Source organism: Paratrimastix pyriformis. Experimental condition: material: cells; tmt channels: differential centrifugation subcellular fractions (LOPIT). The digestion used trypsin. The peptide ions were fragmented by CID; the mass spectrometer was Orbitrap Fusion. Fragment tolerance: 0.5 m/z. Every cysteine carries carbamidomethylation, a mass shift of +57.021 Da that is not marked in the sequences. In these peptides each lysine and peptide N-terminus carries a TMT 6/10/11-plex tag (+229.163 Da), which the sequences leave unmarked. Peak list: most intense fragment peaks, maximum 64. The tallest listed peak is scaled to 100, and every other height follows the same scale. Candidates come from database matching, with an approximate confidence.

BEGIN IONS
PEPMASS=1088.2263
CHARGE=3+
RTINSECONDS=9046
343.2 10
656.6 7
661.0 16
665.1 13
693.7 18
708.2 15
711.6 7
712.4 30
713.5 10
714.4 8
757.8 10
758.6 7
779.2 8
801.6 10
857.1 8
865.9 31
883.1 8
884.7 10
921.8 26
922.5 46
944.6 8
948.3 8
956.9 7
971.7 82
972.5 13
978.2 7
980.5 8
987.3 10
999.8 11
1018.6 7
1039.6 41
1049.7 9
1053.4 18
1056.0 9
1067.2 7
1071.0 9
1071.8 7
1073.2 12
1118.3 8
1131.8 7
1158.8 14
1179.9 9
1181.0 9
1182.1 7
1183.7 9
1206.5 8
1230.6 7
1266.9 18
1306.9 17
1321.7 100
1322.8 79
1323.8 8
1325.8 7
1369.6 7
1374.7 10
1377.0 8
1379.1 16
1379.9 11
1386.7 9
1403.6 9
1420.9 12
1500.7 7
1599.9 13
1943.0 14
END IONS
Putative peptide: LPGSQPWYDLQSGALVPSGTVTAGLTM[+15.9949]DR - 90%
Monoisotopic mass: 3261.6543 Da | Precursor error: +0.9 ppm | Explained intensity: 49% | Backbone bonds with an ion: 11 of 28 | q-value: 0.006 | Protein match: Neutral alpha-glucosidase AB (PAPYR_5226, A0ABQ8UL30) | Taxon: Paratrimastix pyriformis | Order taken from the database: P2-Q5, P6-Y8, D9-L10, Q11-S12, G13-A14, P17-T22, L25-R29
Peak labels: y_13 (1321.7), b_16++ (971.7), y_13 isotope (1322.8), b_14++ (865.9), b_5 (712.4), b_15++ (921.8), y_21++ (1053.4), b_24++ (1306.9), y_6 (708.2), b_8 (1158.8), y_14 (1420.9), b_12++ (801.6), y_26-H2O++ (1374.7), b_1 (343.2), b_5 isotope (713.5), b_10 (1386.7), y_7 (779.2), y_12-H2O (1206.5)